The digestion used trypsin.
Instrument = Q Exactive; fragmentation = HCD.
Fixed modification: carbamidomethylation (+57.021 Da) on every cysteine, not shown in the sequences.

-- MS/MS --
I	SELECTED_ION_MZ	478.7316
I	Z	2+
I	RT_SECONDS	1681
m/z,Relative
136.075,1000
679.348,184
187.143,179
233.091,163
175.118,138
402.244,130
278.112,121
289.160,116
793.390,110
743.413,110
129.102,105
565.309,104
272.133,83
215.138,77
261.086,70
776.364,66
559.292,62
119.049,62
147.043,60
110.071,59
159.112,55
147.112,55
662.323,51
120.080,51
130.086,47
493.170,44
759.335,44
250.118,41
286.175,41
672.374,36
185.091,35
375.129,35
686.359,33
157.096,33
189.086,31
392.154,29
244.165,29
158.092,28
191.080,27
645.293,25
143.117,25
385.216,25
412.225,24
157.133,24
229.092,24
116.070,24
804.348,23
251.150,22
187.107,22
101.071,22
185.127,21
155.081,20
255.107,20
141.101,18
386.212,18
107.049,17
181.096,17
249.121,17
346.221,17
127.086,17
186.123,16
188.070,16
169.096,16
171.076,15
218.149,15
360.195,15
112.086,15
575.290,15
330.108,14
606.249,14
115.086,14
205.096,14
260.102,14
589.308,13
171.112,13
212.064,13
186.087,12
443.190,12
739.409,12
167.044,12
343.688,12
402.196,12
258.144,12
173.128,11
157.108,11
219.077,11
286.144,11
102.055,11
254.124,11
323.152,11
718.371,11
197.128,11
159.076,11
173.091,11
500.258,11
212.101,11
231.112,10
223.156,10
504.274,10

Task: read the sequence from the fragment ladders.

The precursor at m/z 478.7316 with charge 2+ has a neutral mass of 955.449 Da.

y fragments, read from the C-terminus, starting with one water and one proton (19.018):
y1 175.118: +156.100 = R
y2 289.160: +114.042 = N
y3 402.244: +113.084 = L/I
y4 565.309: +163.065 = Y
y5 679.348: +114.039 = N
y6 793.390: +114.042 = N
Whole peptide (MH+) minus the last y ion: 163.07 = Y

For the b series, read from the N-terminus and start from a proton (1.007):
b2 278.112: +277.105 = tentatively N + Y, order unknown
b3 392.154: +114.042 = N

Peptide: YNNYINR | calculated mass: 955.451 Da. The mass differences alone cannot distinguish L from I.

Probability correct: 0.99
Ions assigned: R-NH3 immonium (112.086), Y immonium (136.075), y1-H2O+ (157.108), y1-NH3+ (158.092), y1+ (175.118), int. NN (229.092), a2+ (250.118), b2-H2O+ (260.102), b2-NH3+ (261.086), y2-NH3+ (272.133), b2+ (278.112), y2+ (289.160), b3-NH3+ (375.129), y3-NH3+ (385.216), b3+ (392.154), y3+ (402.244), y4+ (565.309), y5-NH3+ (662.323), y5+ (679.348), y6-NH3+ (776.364), y6+ (793.390)
Looks chimeric with: TLAIAQGQR, charge 2, m/z 479.28; its peaks: b2+ (215.138), b3+ (286.175), y3+ (360.195), y5+ (559.292), y6+ (672.374), y7+ (743.413)